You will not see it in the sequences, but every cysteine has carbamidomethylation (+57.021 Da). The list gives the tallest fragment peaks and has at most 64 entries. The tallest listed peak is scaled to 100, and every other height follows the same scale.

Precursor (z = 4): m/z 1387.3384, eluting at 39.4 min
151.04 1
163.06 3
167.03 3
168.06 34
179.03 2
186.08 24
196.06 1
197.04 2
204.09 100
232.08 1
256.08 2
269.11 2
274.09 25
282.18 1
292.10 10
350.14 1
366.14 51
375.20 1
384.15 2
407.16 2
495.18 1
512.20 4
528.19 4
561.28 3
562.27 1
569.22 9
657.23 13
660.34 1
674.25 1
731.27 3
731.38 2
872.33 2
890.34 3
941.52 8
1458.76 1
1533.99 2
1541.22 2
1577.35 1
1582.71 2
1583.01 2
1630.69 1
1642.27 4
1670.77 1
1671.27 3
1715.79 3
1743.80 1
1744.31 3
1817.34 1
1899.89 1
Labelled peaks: ox HexNAc = 204.09, ox HexHexNAc = 366.14, ox HexNAc-2H2O = 168.06, ox NeuAc-H2O = 274.09, ox HexNAc-H2O = 186.08, ox HexHexNAcNeuAc = 657.23, ox NeuAc = 292.10, y9 = 941.52, ox Hex2HexNAc = 528.19, Y1++ = 1642.27, ox HexHexNAcFuc = 512.20, y5 = 561.28, b7 = 890.34, Y2++ M+1 = 1744.31, b7-H2O = 872.33, b2 = 269.11, y7 = 731.38, internal-PIA = 282.18, y6 = 660.34, y4 = 375.20, Y2++ = 1743.80
Proposed sequence: MHYDQSQPPYYN(HexNAc6Hex5Fuc1NeuAc1)VTAMNVPIAVWNGGK (confidence 90%)
PTMs: an N-glycan of composition HexNAc6Hex5Fuc1NeuAc1 on N12
Calculated mass: 5545.3257 Da
Precursor error: -0.2 ppm
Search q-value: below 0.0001
Observed mass: 5545.324 Da

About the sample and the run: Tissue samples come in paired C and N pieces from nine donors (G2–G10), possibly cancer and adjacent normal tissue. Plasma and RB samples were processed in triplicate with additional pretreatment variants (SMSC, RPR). Cleaved with trypsin. The experiment used HCD for fragmentation.